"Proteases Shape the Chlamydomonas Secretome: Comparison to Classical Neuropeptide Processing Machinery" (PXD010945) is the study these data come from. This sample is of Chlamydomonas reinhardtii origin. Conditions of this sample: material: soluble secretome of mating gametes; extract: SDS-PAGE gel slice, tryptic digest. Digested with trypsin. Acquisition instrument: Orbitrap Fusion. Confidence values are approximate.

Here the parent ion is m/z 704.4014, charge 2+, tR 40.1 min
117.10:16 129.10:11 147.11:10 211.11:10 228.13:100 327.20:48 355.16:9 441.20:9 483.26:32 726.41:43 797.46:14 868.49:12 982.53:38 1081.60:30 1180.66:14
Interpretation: VQVVNAAPAADKPK, 99%
Elemental formula: C62H106N18O19; Calculated mass: 1406.7882 Da; Precursor error: +0.1 ppm; Bond coverage: 7 of 13; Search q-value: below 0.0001; Species: Chlamydomonas reinhardtii; Residues the ladder does not order: V1-Q2, P8-P13
Marked peaks:
  129.10 y1-H2O+
  147.11 y1+
  211.11 b2-NH3+
  228.13 b2+
  327.20 b3+
  355.16 internal-PAAD
  483.26 y10-NH3++
  726.41 y7+
  797.46 y8+
  868.49 y9+
  982.53 y10+
  1081.60 y11+
  1180.66 y12+